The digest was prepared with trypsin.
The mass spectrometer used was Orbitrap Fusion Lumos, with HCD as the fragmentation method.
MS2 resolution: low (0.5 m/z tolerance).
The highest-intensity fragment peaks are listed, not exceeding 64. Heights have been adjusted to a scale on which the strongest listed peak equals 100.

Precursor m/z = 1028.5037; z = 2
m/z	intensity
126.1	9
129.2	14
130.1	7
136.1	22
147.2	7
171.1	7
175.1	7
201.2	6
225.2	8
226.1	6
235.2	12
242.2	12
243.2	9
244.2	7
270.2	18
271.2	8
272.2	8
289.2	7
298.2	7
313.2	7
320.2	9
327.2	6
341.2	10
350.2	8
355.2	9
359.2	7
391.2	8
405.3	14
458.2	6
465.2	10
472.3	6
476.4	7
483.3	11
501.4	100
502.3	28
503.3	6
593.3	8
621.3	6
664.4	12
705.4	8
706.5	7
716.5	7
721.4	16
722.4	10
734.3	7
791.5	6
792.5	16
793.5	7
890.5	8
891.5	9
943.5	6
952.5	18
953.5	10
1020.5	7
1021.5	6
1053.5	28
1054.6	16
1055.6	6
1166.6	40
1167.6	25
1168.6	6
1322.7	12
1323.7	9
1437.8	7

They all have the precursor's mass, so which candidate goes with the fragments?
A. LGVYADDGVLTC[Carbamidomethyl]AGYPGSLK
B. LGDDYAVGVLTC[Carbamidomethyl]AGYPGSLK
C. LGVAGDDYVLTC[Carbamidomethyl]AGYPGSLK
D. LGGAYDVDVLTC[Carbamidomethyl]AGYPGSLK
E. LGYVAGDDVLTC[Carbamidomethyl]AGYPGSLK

(A)
Series b and y, matched ions: 16 for A, 14 for B, 14 for C, 12 for D and 12 for E.

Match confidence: 99%
Fragment ions: 501.4 (y5), 1166.6 (y11), 502.3 (y5 isotope), 1053.5 (y10), 1167.6 (y11 isotope), 136.1 (Y immonium), 952.5 (y9), 270.2 (b3), 792.5 (y8), 1054.6 (y10 isotope), 721.4 (y7), 405.3 (a4), 129.2 (y1-H2O), 664.4 (y6), 242.2 (a3 or y2-H2O), 1322.7 (y13), 483.3 (y5-H2O), 953.5 (y9 isotope), 722.4 (y7 isotope), 1323.7 (y13 isotope), 890.5 (b9), 147.2 (y1), 1437.8 (y14), 793.5 (y8 isotope), 476.4 (a5), 734.3 (b7), 716.5 (b7-H2O), 171.1 (b2), 943.5 (y18++), 791.5 (b8)